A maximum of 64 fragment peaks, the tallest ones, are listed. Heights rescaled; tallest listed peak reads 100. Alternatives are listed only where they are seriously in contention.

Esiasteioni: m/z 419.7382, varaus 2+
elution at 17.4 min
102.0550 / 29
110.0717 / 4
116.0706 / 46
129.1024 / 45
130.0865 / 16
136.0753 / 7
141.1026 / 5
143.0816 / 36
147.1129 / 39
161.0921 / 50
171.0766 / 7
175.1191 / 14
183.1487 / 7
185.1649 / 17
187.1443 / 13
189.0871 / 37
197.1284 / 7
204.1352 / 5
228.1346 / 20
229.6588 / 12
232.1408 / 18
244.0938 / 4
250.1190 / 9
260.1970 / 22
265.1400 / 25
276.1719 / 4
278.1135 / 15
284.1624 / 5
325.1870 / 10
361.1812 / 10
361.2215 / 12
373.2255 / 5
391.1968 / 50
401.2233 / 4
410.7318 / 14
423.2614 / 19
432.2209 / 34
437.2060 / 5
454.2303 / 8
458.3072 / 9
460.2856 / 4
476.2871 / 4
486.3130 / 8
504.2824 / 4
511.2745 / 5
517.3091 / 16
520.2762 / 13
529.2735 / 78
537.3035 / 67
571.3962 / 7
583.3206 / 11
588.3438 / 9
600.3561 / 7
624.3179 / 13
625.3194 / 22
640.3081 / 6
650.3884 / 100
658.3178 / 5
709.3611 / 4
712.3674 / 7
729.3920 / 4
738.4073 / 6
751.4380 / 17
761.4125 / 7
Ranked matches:
- STINYIK [confident]
Modified residues: none | Elemental formula: C38H63N9O12 | Calculated mass: 837.4596 Da | Explained intensity: 46% | Bond coverage: 6 of 6 | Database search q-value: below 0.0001 | From protein: Carbohydrate binding family 6 (Celly_3114, F0RDX6) | Location: 406-412 | Precursor neutral mass: 837.462 Da | Residues the ladder does not order: none
Identified fragments:
147.1129	y1 +K
260.1970	y2 +I
423.2614	y3 +Y
537.3035	y4 +N
650.3884	y5 +I
751.4380	y6 +T
189.0871	b2 +ST
129.1024	y1-H2O
130.0865	y1-NH3
520.2762	y4-NH3
171.0766	b2-H2O
284.1624	b3-H2O
161.0921	a2
410.7318	p-H2O²⁺
391.1968	internal INY
504.2824	internal INYI
136.0753	immonium Y
Probable co-eluting peptide: LKEGLEAGVSVR/3 at m/z 419.91, with y1 175.1191, y3 361.2215, y4 460.2856, y5 517.3091, y6 588.3438

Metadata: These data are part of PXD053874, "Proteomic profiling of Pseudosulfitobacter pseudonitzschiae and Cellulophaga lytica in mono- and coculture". Species listed for the study: Cellulophaga lytica and Pseudosulfitobacter pseudonitzschiae. Proteins were cut into peptides with trypsin. Mass spectrometer: Orbitrap Exploris 480. Fragmentation method: HCD.